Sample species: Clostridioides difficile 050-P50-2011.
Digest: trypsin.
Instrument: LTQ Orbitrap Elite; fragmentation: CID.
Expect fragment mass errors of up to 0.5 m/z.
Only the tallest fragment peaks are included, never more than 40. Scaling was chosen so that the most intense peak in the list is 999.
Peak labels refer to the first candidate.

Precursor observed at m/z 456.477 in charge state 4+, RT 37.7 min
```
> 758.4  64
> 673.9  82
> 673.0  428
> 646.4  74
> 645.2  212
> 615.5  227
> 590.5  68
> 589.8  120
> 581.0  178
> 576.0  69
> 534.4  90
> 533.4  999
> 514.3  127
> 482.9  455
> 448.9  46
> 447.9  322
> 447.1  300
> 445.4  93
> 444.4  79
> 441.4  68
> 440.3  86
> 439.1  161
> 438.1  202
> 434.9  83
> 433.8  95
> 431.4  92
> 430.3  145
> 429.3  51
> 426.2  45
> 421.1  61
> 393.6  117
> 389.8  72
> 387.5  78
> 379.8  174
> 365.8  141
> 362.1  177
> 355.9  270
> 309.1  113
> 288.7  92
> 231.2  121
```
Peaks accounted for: 362.1 y3 +SKK, 231.2 y4++ +V, 288.7 y5++ +D, 389.8 y7++ +SD, 482.9 y9++ +GE, 533.4 y10++ +T, 355.9 y10+++, 589.8 y11++ +L, 514.3 b4, 645.2 b5 +M, 758.4 b6 +L, 379.8 b6++, 430.3 b7++ +T, 673.0 b12-H2O++, 646.4 b5 M+1
Proposed peptide: IREDMLTGESDDVSKK (prob. 99%)
PTMs: none; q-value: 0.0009; Stretches of unproven order: I1-D4, G8-E9, S10-D11, S14-K16